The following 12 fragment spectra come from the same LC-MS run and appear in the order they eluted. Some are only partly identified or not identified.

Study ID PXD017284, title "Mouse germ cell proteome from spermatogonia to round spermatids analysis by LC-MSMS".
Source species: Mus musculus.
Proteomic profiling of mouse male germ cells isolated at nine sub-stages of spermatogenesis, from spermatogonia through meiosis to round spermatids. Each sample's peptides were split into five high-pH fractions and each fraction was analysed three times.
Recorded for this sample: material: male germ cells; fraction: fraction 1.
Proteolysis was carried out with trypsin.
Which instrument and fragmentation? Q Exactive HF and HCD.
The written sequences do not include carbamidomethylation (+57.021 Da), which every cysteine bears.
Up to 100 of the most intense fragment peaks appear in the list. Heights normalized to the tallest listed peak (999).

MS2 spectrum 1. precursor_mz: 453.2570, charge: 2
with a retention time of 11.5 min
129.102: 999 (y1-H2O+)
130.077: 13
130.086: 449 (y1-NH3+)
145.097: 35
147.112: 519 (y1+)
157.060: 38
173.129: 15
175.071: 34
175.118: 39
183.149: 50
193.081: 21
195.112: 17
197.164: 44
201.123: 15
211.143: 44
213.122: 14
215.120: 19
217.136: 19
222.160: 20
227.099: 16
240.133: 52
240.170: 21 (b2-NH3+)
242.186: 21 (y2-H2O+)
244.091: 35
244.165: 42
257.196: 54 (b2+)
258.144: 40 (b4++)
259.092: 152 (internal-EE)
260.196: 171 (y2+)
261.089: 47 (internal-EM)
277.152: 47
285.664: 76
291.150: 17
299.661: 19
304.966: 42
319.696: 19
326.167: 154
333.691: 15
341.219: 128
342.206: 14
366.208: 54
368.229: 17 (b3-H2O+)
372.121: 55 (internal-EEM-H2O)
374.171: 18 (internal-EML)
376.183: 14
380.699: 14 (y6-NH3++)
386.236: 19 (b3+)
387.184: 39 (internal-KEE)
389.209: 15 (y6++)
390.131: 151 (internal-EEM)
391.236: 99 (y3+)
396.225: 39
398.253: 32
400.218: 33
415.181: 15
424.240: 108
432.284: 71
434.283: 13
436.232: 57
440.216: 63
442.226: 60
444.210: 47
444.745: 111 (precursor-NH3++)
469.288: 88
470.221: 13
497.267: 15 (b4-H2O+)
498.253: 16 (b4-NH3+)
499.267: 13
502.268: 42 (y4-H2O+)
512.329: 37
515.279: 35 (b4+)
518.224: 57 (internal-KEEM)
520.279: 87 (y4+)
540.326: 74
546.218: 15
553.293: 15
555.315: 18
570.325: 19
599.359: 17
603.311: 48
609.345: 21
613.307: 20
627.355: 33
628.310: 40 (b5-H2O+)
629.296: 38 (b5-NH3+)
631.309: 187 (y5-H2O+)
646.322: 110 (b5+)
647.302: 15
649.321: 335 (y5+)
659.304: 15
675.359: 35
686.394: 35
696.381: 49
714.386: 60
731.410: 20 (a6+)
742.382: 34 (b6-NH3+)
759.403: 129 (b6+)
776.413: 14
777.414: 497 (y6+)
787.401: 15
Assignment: KKEEMLK [confident]
Formula: C39H72N10O12S; Protein: Protein DEK (Dek, Q7TNV0); Precursor neutral mass: 904.499 Da

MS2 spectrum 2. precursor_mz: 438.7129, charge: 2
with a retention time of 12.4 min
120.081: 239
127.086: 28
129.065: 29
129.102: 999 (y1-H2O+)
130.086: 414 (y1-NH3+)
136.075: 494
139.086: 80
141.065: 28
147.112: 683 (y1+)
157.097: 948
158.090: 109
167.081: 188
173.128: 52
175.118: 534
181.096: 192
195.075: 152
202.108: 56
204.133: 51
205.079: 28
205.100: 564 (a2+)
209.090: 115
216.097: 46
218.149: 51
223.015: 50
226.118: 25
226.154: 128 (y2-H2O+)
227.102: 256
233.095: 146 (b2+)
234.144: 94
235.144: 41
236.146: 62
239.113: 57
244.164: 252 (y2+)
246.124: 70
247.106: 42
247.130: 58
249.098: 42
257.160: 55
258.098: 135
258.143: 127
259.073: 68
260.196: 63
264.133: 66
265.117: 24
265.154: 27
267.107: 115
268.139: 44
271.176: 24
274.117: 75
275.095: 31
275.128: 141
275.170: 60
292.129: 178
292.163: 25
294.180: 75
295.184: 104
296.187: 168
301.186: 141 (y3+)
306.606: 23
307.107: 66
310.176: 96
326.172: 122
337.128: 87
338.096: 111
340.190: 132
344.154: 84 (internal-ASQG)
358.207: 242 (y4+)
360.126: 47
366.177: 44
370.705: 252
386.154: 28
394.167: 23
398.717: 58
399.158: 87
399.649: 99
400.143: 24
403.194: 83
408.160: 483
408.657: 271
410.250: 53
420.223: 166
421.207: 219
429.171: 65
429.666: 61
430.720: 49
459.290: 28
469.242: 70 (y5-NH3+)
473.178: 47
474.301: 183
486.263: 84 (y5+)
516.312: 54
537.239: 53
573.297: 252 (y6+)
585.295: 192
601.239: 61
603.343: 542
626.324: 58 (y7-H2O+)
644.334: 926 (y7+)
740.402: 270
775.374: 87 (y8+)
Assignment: TMASQGGPK [confident]
Formula: C35H61N11O13S; Protein: Conserved oligomeric Golgi complex subunit 3 (Cog3, Q8CI04); Precursor neutral mass: 875.411 Da

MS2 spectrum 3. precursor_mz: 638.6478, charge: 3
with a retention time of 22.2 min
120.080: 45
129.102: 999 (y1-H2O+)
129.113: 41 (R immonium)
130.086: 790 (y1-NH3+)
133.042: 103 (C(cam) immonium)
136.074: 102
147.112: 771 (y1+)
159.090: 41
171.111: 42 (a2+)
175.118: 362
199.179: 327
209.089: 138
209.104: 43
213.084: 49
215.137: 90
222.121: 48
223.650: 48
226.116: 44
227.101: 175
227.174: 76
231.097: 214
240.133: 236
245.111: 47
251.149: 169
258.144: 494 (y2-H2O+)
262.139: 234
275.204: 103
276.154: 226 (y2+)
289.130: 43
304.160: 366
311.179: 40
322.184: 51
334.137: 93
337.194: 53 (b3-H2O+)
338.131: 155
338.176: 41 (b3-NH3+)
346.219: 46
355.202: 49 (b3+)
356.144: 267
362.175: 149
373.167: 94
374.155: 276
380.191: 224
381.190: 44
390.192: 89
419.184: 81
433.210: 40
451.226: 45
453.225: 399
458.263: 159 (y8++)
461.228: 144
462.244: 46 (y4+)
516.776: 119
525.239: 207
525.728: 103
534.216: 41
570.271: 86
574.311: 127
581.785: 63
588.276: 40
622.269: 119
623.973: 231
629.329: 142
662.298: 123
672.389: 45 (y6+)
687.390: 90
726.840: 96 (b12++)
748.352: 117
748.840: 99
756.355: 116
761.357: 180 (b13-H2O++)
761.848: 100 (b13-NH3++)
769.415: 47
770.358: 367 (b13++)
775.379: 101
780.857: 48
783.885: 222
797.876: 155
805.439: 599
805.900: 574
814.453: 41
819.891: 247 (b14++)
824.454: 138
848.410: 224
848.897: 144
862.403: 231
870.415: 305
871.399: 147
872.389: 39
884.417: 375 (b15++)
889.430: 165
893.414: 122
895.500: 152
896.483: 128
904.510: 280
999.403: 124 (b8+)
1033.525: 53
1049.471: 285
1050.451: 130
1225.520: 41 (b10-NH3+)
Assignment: TPRPECEESRPLSVEK [probable]
Formula: C79H132N24O29S; Protein: 3'-5' exoribonuclease 1 (Eri1, Q7TMF2); Precursor neutral mass: 1912.922 Da
Probable co-eluting peptide: ELHAHLLAQDK, 2+, precursor 637.84. Ions: y2+ 262.139, b3+ 380.191, b4+ 451.226, y4+ 461.228, y5+ 574.311, b7+ 814.453, y7+ 824.454

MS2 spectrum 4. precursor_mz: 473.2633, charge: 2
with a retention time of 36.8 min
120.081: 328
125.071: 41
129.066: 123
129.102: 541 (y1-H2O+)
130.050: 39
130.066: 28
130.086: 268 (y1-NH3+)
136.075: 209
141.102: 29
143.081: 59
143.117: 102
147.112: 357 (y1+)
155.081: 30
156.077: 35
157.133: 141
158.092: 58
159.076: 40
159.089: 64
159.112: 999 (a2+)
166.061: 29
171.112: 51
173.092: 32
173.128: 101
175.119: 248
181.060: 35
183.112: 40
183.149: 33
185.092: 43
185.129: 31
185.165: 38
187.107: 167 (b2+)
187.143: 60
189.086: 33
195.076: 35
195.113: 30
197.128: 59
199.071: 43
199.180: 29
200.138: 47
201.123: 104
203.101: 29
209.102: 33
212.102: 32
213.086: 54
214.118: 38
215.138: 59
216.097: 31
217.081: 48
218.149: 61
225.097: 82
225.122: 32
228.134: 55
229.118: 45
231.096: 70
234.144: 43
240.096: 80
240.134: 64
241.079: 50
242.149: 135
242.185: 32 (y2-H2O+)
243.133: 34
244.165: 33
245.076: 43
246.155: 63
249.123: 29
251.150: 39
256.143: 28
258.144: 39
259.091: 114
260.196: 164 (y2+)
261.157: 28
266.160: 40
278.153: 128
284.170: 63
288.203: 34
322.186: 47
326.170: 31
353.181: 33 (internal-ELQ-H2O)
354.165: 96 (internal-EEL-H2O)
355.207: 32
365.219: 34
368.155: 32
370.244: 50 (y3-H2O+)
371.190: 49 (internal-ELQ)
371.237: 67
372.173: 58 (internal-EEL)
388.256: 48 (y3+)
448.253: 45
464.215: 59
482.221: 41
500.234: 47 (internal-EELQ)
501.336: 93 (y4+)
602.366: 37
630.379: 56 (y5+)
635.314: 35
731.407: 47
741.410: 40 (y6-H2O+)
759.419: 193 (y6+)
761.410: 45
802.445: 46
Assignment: SVEELQLK [confident]
Formula: C41H72N10O15; Protein: CAP-Gly domain-containing linker protein 1 (Clip1, Q922J3); Precursor neutral mass: 944.512 Da

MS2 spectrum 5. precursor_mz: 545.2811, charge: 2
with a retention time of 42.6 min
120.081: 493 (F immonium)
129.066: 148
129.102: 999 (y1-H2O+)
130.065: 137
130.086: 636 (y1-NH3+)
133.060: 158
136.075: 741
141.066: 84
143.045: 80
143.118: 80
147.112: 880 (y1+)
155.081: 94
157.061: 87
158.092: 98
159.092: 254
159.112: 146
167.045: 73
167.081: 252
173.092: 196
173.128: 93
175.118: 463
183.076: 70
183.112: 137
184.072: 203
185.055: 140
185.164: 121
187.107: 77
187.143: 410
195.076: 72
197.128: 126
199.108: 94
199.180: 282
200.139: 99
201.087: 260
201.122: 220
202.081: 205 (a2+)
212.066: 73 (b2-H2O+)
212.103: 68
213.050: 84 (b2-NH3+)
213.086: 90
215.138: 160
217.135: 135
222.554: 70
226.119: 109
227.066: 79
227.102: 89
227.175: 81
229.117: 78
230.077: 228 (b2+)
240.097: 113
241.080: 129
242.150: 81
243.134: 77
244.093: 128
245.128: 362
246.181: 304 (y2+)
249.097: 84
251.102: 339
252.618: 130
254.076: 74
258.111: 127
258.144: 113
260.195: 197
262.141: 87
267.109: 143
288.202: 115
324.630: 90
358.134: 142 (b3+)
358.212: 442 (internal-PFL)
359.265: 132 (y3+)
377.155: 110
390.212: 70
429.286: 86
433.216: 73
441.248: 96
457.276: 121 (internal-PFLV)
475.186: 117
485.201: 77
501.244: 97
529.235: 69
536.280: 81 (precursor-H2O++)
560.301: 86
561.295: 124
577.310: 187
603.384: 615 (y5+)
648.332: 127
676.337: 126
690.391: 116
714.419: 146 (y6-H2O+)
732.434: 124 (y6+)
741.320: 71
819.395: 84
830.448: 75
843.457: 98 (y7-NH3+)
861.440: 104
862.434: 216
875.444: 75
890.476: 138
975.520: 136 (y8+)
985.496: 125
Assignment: NDQEPFLVK [confident]
Formula: C49H76N12O16; Protein: DNA topoisomerase 2-binding protein 1 (Topbp1, Q6ZQF0); Precursor neutral mass: 1088.548 Da

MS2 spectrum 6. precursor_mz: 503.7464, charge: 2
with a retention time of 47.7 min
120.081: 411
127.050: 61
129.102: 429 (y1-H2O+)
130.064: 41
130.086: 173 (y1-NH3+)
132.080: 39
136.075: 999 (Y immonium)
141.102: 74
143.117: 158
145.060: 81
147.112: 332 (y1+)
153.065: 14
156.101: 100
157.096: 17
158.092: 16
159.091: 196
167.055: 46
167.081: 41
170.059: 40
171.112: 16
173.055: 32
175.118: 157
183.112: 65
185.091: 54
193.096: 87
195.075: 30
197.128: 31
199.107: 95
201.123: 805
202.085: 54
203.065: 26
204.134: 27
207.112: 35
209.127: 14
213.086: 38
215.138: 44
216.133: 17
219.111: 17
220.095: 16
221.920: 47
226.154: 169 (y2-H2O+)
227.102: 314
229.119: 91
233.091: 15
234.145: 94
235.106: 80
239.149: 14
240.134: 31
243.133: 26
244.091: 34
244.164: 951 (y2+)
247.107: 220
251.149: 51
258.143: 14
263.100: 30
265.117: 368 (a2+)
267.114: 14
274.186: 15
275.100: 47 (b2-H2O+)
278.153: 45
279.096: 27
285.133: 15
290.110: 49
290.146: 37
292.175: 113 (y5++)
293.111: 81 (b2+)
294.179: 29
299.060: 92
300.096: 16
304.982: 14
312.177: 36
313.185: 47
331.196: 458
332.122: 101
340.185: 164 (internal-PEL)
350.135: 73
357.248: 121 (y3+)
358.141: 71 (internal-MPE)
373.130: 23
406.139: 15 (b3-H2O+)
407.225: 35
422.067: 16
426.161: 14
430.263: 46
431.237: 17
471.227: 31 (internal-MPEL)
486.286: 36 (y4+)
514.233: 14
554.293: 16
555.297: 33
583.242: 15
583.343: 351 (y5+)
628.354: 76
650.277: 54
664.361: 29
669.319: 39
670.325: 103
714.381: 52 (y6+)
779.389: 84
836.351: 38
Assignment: EYMPELPK [confident]
Formula: C46H71N9O14S; Protein: Germ cell nuclear acidic protein (Gcna, A0A1D9BZF0); Precursor neutral mass: 1005.478 Da

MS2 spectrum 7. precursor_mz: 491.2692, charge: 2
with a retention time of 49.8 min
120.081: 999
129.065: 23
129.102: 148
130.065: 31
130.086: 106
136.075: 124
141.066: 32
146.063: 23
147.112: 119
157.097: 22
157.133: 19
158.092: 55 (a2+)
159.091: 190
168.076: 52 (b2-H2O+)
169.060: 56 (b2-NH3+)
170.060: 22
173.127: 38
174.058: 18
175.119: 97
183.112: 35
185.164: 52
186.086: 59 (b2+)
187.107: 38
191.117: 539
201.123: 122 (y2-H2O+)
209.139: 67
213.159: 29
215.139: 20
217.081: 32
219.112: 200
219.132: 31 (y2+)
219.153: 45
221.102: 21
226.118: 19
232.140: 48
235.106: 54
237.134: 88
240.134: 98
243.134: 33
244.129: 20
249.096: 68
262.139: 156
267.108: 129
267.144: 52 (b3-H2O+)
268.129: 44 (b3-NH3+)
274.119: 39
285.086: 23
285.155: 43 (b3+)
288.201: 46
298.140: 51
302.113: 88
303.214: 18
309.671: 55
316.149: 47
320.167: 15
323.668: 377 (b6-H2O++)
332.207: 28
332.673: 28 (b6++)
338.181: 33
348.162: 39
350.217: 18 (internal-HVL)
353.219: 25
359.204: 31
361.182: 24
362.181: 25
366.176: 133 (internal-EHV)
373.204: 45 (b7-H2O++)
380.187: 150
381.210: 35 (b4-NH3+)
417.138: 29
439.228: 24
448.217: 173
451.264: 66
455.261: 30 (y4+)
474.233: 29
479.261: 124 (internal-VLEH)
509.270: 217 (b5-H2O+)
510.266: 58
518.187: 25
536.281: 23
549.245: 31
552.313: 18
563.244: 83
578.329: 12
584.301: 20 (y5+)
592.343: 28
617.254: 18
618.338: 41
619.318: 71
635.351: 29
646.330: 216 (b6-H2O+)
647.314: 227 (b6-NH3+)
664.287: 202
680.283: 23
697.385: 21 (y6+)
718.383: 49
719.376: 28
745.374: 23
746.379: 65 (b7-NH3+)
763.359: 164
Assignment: QGVLEHVLS [confident]
Formula: C43H72N12O14; Protein: DNA replication complex GINS protein PSF1 (Gins1, Q9CZ15); Precursor neutral mass: 980.524 Da
Probable co-eluting peptide: AFVTDWDK, 2+, precursor 491.23. Ions: y1+ 147.112, b2+ 219.112, y2+ 262.139, y3+ 448.217, y4+ 563.244, y5+ 664.287, y6+ 763.359

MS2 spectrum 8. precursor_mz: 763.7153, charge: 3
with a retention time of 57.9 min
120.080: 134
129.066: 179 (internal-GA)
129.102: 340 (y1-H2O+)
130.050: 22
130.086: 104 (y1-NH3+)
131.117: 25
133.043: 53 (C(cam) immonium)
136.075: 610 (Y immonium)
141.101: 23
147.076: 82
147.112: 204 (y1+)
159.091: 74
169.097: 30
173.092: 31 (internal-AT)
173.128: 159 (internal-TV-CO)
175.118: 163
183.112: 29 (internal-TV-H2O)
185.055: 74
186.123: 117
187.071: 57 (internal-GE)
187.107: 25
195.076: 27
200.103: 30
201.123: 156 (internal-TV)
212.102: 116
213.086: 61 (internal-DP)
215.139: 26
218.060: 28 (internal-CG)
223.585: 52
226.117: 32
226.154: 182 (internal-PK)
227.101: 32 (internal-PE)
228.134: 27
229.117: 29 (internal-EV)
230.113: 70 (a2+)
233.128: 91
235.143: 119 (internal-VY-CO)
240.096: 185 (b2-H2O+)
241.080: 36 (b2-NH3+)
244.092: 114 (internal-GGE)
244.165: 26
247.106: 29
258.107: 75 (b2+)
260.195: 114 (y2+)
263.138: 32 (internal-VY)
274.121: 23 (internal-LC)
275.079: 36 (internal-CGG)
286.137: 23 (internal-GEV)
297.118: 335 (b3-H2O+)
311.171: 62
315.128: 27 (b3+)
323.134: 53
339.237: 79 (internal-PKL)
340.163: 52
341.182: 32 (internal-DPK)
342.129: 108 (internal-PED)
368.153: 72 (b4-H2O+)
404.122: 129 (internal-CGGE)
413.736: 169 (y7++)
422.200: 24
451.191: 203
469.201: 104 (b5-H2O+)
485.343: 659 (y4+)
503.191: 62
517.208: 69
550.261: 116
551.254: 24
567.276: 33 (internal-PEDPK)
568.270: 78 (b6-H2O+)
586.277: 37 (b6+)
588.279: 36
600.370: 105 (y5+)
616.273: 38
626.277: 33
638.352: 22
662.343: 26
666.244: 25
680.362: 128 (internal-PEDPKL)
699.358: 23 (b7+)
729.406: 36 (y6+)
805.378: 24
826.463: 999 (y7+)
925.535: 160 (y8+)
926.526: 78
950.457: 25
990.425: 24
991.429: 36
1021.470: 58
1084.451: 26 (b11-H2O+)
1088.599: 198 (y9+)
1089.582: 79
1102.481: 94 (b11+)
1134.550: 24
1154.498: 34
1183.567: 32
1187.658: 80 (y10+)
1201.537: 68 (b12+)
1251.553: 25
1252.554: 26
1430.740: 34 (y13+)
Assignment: EQGATVLCGGEVYVPEDPKLK [confident]
Formula: C100H161N25O34S; Protein: 4-trimethylaminobutyraldehyde dehydrogenase (Aldh9a1, Q9JLJ2); Precursor neutral mass: 2288.124 Da

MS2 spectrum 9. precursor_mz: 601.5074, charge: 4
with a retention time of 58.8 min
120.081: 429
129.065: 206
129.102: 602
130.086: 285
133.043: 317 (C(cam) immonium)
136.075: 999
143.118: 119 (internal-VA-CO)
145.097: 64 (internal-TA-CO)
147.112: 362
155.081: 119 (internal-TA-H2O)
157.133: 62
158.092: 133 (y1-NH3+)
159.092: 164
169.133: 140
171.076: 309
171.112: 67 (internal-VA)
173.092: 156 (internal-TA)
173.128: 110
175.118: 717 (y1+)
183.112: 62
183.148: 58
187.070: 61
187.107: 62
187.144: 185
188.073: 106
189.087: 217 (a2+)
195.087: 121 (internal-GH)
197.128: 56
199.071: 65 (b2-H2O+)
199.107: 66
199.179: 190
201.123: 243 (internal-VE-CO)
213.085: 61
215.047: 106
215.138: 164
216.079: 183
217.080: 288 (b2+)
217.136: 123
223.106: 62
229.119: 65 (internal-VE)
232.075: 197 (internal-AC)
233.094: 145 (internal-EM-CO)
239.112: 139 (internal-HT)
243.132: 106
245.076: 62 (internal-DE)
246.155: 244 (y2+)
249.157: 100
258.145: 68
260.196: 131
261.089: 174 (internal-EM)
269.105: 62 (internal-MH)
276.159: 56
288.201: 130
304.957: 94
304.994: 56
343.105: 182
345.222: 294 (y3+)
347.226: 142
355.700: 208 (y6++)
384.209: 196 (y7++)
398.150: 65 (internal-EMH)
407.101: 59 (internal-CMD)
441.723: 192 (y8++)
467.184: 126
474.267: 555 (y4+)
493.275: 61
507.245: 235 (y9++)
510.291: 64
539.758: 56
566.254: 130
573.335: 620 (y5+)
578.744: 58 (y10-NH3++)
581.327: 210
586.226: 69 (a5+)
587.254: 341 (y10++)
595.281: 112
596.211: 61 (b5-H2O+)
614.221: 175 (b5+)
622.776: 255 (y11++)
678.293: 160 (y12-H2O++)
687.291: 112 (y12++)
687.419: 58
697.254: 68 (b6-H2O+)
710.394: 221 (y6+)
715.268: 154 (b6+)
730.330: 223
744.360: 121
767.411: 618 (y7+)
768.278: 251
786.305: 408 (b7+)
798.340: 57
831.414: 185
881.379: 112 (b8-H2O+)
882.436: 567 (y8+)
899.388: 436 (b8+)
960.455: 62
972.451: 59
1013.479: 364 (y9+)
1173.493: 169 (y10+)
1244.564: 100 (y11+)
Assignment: TDEMHTALMEACMDGHVEVAR [confident]
Formula: C96H155N29O35S4; Precursor neutral mass: 2402.000 Da

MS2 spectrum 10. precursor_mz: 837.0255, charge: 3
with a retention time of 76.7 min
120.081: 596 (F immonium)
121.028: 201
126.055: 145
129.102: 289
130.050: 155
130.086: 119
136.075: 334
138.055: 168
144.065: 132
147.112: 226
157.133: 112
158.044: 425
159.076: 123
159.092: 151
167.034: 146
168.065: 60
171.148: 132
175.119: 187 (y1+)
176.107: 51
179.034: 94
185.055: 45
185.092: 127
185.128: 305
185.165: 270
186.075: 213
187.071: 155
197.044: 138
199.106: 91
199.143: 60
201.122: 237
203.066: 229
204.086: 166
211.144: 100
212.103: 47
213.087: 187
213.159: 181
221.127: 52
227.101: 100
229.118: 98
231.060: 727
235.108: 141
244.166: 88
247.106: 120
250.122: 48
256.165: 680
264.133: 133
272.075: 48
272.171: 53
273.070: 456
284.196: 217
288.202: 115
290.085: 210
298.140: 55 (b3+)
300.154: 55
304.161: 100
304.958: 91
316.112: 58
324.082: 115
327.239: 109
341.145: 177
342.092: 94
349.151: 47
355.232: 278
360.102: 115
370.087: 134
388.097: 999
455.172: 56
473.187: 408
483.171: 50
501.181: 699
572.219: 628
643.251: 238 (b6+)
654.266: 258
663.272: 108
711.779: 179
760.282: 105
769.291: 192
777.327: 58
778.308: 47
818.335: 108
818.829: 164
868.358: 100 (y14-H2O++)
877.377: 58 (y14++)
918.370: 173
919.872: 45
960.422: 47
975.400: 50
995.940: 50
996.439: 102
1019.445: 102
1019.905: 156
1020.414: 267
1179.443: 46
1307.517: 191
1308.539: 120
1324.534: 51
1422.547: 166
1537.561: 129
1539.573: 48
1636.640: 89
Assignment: APESEELEMEFEDMENVPLDR [possible]
Precursor neutral mass: 2508.055 Da

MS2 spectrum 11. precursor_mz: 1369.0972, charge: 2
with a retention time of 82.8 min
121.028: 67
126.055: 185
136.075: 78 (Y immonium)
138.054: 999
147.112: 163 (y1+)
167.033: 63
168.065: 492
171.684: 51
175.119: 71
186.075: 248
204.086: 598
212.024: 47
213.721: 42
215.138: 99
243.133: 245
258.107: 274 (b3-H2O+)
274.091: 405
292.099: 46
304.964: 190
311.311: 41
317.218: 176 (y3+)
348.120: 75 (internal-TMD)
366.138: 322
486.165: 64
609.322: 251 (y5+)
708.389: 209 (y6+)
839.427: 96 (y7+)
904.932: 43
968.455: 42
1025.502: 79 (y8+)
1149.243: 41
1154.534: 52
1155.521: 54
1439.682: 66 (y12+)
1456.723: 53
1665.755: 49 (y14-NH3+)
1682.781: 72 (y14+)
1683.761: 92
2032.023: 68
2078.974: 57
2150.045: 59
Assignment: SSTMDYQELNEDGELWMVYEGLK [probable]
Formula: C119H177N27O43S2; Protein: Unconventional myosin-Va (Myo5a, D3Z4J3); Precursor neutral mass: 2736.180 Da

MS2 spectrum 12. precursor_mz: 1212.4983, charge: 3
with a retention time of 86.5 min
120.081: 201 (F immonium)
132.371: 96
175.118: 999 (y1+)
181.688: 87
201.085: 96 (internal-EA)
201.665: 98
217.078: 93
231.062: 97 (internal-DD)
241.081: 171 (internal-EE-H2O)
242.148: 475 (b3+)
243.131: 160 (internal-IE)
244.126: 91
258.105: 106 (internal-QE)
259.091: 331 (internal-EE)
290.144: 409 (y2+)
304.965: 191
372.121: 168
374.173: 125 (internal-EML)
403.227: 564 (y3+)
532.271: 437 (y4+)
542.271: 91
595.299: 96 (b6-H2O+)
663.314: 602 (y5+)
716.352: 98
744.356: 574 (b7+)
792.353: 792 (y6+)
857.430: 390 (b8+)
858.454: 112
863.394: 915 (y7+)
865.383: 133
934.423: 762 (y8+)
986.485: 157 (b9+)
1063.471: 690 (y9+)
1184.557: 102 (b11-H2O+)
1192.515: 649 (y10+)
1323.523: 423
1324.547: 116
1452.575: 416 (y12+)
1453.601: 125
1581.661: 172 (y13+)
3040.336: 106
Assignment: AGIIEEMLEDTFESMDDQEEMEEAAEMEIDR [confident]
Formula: C148H231N35O63S4; Protein: Charged multivesicular body protein 3 (Chmp3, Q9CQ10); Precursor neutral mass: 3634.473 Da